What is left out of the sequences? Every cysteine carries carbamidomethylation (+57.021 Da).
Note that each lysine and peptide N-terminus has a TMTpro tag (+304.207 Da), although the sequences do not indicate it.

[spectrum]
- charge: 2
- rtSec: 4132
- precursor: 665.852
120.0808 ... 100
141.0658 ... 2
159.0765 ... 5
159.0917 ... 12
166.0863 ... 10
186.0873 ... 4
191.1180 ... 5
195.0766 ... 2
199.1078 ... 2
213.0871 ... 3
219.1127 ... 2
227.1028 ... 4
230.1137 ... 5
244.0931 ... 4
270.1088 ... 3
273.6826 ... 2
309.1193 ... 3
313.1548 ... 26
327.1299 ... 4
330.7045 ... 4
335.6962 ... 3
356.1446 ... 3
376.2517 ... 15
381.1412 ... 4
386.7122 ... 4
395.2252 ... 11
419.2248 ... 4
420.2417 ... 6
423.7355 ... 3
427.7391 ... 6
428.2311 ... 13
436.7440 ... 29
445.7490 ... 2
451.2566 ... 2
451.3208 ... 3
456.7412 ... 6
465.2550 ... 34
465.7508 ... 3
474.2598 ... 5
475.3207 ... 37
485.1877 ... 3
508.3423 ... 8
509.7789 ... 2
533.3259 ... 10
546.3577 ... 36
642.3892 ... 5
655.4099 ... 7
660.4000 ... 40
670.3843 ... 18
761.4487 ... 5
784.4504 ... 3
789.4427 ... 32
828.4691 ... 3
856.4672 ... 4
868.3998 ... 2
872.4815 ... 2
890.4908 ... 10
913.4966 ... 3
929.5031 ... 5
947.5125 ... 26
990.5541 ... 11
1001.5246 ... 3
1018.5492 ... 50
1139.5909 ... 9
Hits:
  AVANETGAFF	99%
Formula: C55[13C]7H92N12[15N]2O18 | Monoisotopic mass: 1329.6890 Da | Protein match: Transitional endoplasmic reticulum ATPase (Vcp, Q01853) | Residues: 257-266 | Protein's organism: Mus musculus | Observed mass: 1329.689 Da | Specificity: one end was not made by the enzyme
Fragment annotation:
| m/z | ion |
|---|---|
| 120.0808 | immonium F |
| 141.0658 | TG-H2O internal |
| 159.0765 | TG internal |
| 166.0863 | y1 |
| 186.0873 | AN internal |
| 191.1180 | AF-CO internal |
| 219.1127 | AF internal |
| 230.1137 | TGA internal |
| 244.0931 | NE internal |
| 313.1548 | y2 |
| 376.2517 | b1 |
| 475.3207 | b2 |
| 546.3577 | b3 |
| 642.3892 | b4-H2O |
| 660.4000 | b4 |
| 761.4487 | a5 |
| 789.4427 | b5 |
| 872.4815 | b6-H2O |
| 890.4908 | b6 |
| 929.5031 | b7-H2O |
| 947.5125 | b7 |
| 990.5541 | a8 |
| 1001.5246 | b8-NH3 |
| 1018.5492 | b8 |

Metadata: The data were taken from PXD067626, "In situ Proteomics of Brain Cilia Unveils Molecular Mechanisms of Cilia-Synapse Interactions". The sample is from Mus musculus. Conditions of this sample: extract: streptavidin-enriched biotinylated proteins; fraction: fraction 5. The protein sample was treated with trypsin for digestion. Ion dissociation was performed by HCD.